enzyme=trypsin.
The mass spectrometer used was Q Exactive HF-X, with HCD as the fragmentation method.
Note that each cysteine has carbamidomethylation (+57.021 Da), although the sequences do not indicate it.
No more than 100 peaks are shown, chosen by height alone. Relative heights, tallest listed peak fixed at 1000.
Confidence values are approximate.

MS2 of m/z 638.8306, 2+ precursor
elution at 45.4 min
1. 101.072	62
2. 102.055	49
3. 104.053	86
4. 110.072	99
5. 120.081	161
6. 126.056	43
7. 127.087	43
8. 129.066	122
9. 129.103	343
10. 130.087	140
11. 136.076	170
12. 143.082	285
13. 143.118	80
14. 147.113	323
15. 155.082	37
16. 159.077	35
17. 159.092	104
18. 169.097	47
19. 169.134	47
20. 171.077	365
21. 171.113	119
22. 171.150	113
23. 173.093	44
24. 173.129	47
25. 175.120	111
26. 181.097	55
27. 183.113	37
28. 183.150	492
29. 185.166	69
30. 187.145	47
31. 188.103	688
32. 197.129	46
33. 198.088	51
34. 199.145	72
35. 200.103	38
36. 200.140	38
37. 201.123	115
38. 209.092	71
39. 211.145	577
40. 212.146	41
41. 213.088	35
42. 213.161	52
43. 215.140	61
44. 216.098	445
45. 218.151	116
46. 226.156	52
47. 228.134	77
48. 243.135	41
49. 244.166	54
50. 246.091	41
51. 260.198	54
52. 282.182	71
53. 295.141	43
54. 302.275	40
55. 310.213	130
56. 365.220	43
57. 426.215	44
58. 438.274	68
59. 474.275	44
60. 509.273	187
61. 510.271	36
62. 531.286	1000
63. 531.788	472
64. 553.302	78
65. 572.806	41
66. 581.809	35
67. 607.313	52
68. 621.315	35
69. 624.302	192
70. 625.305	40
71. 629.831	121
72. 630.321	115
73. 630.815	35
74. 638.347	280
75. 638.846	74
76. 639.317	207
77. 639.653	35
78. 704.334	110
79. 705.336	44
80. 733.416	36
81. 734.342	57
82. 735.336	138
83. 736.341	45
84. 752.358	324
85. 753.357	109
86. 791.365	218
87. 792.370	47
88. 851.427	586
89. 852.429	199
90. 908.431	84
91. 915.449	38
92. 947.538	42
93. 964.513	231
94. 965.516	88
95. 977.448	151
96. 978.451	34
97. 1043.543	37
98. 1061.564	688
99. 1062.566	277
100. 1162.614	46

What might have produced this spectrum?
NTPLVQDGSFAK (secure, 99%)

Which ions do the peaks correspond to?
y1 (147.113) | y2 (218.151) | y3 (365.220) | y5 (509.273) | y6 (624.302) | y7 (752.358) | y8 (851.427) | y8^2+ (426.215) | y9 (964.513) | y10 (1061.564) | y10^2+ (531.286) | y11 (1162.614) | y11^2+ (581.809) | b2 (216.098) | y1-18 (129.103) | y1-17 (130.087) | y2-18 (200.140) | y2-17 (201.123) | y7-18 (734.342) | y7-17 (735.336) | y11-18^2+ (572.806) | b2-18 (198.088) | b3-18 (295.141) | a2 (188.103) | precursor-18^2+ (629.831) | precursor-17^2+ (630.321) | internal-PL-28 (183.150) | internal-LV-28 (185.166) | internal-PL (211.145) | internal-LV (213.161) | internal-VQ (228.134) | internal-PLV (310.213) | internal-PLVQ (438.274) | internal-PLVQD (553.302) | imm(Q) (101.072) | imm(F) (120.081) | internal-PL iso1 (212.146) | y10^2+ iso1 (531.788) | y6 iso1 (625.305) | y7-17 iso1 (736.341) | y7 iso1 (753.357) | y8 iso1 (852.429) | y9 iso1 (965.516) | y10 iso1 (1062.566)

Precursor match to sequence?
The m/z calculates to 638.8302, so the error is +0.6 ppm.